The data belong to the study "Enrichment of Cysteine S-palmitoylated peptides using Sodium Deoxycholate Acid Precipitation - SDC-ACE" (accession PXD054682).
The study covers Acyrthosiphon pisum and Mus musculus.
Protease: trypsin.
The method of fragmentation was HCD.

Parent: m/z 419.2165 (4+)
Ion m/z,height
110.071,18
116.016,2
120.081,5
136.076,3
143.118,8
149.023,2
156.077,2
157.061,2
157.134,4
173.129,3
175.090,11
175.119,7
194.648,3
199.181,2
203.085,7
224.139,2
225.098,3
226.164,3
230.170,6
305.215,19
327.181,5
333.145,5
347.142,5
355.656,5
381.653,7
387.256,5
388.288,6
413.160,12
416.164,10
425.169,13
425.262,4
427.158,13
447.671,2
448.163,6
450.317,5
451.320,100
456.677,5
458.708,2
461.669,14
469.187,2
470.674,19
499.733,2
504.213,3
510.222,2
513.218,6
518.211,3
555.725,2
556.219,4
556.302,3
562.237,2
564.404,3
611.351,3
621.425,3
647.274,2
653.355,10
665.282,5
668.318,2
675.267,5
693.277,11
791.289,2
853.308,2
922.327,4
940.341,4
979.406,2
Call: MAEHSHC[+57.0215]SLGIK[+304.2071] (confidence 99%)
Modified residues: carbamidomethylation on C7 and a TMTpro tag on K12
Precursor mass error: +1.1 ppm
Matched intensity: 59%
Bonds covered: 9 of 11
Taxon: Mus musculus
Observed mass: 1672.837 Da
Residues whose order the peaks leave open: M1-A2, E3-H4
Fragment matches: H immonium (110.071) | a2 (175.090) | b2 (203.085) | internal HS (225.098) | y1++ (226.164) | tag ion (305.215) | b6++ (347.142) | b7++ (427.158) | y1 (451.320) | b8-H2O++ (461.669) | b4 (469.187) | b8++ (470.674) | b9-H2O++ (518.211) | b10++ (555.725) | b5 (556.219) | y2 (564.404) | y3 (621.425) | a6 (665.282) | b6-H2O (675.267) | b6 (693.277) | b7 (853.308) | b8-H2O (922.327) | b8 (940.341)